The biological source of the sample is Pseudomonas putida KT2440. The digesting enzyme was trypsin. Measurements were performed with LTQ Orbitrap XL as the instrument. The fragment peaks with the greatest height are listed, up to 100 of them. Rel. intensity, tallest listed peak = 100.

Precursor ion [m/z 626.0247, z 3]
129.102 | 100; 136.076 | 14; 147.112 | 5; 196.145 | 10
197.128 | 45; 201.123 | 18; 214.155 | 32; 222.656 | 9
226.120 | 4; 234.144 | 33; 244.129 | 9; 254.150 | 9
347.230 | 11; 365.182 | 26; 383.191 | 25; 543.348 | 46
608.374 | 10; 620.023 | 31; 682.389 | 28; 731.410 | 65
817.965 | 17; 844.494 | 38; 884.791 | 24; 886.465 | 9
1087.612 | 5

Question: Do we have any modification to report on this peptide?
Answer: No modification to report.

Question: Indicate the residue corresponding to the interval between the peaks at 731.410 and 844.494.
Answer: The observed gap, 113.084, agrees with the residue mass of leucine or isoleucine (L/I), 113.084.

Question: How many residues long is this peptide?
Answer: It contains 17 residues.

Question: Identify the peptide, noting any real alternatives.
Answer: QLGTILYDKLGMPVLSK
Match probability: 99%

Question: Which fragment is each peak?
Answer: 129.102 [y1-18]; 731.410 [y7]; 543.348 [y5]; 197.128 [internal PV]; 844.494 [y8]; 234.144 [y2]; 214.155 [a2]; 620.023 [prec-18^3]; 682.389 [y12^2]; 383.191 [b4-17]; 201.123 [internal LS]; 817.965 [y15^2]; 136.076 [Imm-Y]; 347.230 [y3]; 608.374 [b6-18]; 244.129 [internal DK]; 886.465 [b8-18]; 147.112 [y1]; 1087.612 [y10]

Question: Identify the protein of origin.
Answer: DNA polymerase I (polA, Q88RK6), residues 571 to 587.

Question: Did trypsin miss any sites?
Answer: 1, C-terminal to K9.

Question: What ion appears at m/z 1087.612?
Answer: m/z 1087.612: y10, the last 10 residues (DKLGMPVLSK), charge 1+.